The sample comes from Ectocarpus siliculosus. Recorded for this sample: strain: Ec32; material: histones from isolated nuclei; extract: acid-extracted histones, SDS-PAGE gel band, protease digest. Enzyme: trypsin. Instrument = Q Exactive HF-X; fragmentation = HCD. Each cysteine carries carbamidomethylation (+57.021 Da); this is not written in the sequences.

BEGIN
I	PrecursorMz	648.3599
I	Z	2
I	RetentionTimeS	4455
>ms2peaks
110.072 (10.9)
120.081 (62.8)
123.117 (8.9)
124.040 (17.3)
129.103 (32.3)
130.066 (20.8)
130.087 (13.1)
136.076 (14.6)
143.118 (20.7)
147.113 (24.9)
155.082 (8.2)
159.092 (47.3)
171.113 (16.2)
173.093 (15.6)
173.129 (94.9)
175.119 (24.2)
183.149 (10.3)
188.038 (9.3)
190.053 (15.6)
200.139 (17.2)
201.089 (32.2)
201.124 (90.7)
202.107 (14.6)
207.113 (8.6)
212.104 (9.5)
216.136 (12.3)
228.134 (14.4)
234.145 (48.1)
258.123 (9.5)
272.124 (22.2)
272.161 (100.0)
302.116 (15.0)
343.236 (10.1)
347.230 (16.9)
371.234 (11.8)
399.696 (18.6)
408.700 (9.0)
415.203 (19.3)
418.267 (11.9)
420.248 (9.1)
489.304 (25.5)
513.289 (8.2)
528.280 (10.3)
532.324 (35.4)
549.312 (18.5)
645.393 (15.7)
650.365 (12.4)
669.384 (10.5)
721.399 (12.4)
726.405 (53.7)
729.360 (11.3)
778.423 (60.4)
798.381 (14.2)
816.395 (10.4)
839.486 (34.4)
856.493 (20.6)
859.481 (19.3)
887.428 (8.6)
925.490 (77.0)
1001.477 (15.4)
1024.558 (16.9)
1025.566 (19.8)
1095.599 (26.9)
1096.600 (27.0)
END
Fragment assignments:
120.081	immonium F
173.129	a2
175.119	y1
201.124	b2
272.161	b3
343.236	a4
371.234	b4
549.312	y5
650.365	y6
721.399	y7
778.423	y8
925.490	y9
1024.558	y10
1025.566	y10+i
1095.599	y11
1096.600	y11+i
Putative peptide: TVAVFGATGFLGR
Probability correct: 99%
Chemical formula: C60H94N16O16
Error: +1.4 ppm
Bonds covered: 8 of 12
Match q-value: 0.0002
Protein's organism: Ectocarpus siliculosus
Measured neutral mass: 1294.705 Da
Residues whose order the peaks leave open: T1-V2, G9-G12